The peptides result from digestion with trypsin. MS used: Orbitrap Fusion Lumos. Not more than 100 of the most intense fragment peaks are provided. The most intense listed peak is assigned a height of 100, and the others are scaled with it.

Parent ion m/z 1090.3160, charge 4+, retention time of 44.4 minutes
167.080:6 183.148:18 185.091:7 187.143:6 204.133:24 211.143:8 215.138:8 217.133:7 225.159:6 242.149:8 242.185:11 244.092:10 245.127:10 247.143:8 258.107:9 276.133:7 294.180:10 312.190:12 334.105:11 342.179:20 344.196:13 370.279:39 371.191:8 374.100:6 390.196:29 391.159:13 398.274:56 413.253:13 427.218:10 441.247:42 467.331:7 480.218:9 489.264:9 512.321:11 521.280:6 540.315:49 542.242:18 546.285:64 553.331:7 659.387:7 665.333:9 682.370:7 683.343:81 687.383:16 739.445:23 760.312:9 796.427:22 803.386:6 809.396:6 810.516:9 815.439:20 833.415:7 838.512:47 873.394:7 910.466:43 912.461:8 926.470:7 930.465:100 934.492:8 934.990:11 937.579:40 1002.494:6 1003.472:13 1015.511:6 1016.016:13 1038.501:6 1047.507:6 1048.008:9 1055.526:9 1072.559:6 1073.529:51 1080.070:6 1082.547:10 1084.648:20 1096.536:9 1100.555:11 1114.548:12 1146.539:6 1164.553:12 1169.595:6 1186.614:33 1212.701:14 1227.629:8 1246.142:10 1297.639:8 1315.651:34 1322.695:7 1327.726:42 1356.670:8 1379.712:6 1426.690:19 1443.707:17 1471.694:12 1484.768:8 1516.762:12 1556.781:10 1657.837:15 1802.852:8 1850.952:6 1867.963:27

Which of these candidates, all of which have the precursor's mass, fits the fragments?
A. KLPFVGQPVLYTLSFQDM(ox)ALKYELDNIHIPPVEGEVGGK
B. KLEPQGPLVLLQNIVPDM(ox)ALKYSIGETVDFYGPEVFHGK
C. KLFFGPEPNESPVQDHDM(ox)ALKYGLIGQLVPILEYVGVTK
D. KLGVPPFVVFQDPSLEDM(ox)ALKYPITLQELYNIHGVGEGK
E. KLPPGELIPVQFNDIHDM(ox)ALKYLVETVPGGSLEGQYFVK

D, peptide KLGVPPFVVFQDPSLEDM(ox)ALKYPITLQELYNIHGVGEGK. Matching the b and y ions to the spectrum gives 4 for A, 2 for B, 1 for C, 29 for D and 3 for E.

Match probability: 0.99
Peak assignments: y2 at 204.13; y4 at 390.20; y5 at 489.26; y6 at 546.29; y7 at 683.34; y7++ at 342.18; y8 at 796.43; y9 at 910.47; y10 at 1073.53; y11 at 1186.61; y12 at 1315.65; y13 at 1443.71; y14 at 1556.78; y15 at 1657.84; y17 at 1867.96; y17++ at 934.49; y18++ at 1016.02; y19++ at 1080.07; b2 at 242.19; b4 at 398.27; b7 at 739.45; b8 at 838.51; b9 at 937.58; b10 at 1084.65; b11 at 1212.70; b12 at 1327.73; b17++ at 934.99; b20++ at 1100.56; b22++ at 1246.14; y7-H2O at 665.33; y10-H2O at 1055.53; y11-NH3 at 1169.60; y12-H2O at 1297.64; y13-NH3 at 1426.69; b2-NH3 at 225.16; b17-H2O at 1850.95; b17-NH3++ at 926.47; a4 at 370.28; a8 at 810.52; int. PS-H2O at 167.08; int. PI-CO at 183.15; int. PS at 185.09; int. IT-CO at 187.14; int. PI at 211.14; int. IT at 215.14; int. PF-CO at 217.13; int. LQ at 242.15; int. QD at 244.09; int. PF at 245.13; int. FV at 247.14; int. QE at 258.11; int. FQ at 276.13; int. VPP at 294.18; int. PIT at 312.19; int. DM(ox)A at 334.11; int. PFV at 344.20; int. LQE at 371.19; int. FQD at 391.16; int. PSLE at 427.22; int. VPPF at 441.25; int. PPFVV at 540.32; int. PSLED at 542.24; int. PITLQ at 553.33; int. PITLQE at 682.37; int. PPFVVF at 687.38